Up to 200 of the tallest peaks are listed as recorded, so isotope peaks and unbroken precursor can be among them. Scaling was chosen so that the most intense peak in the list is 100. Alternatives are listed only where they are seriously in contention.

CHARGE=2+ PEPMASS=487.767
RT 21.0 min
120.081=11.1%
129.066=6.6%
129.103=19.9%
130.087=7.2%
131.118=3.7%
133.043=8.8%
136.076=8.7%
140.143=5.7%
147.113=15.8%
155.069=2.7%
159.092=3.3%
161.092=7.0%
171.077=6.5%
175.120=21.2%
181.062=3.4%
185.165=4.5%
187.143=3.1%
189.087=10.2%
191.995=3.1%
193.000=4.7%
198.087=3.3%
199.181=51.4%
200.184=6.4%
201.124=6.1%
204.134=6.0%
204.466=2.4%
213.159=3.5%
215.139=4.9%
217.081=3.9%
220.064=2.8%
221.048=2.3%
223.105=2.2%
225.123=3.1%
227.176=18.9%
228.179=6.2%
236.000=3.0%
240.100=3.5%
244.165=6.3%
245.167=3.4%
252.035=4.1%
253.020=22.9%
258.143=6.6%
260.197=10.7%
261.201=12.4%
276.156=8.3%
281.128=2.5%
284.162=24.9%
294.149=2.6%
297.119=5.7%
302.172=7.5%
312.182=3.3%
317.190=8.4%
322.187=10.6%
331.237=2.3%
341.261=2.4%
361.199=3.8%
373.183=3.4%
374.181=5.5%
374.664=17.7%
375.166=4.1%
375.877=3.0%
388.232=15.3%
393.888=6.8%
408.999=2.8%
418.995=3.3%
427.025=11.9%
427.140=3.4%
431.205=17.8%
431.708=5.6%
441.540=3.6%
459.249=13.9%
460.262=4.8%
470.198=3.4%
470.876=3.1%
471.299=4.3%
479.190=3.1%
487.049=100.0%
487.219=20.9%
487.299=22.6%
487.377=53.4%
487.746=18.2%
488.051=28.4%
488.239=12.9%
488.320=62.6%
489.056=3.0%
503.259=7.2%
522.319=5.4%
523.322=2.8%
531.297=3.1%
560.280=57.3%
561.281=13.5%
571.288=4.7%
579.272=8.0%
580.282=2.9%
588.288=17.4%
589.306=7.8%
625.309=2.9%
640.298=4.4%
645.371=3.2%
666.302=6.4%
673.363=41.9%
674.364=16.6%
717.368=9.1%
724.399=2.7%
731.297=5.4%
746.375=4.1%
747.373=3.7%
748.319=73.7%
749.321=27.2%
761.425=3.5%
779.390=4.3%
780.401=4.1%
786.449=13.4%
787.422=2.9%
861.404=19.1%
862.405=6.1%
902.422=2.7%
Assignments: 175.12 y(1), 388.23 y(4), 503.26 y(5), 560.28 y(6), 673.36 y(7), 786.45 y(8), 189.09 b(2), 302.17 b(3), 171.08 b(2)-H2O, 284.16 b(3)-H2O, 161.09 a(2), 561.28 y(6)+i, 674.36 y(7)+i
Top hit: STIIGDAAAR
How sure: firm
Other contenders: none
Theoretical neutral mass: 973.5193 Da | Matched intensity: 19% | Bonds covered: 6 of 9 | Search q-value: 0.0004

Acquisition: Proteolysis was carried out with trypsin. Spectra were acquired by HCD fragmentation; the instrument was LTQ Orbitrap Elite.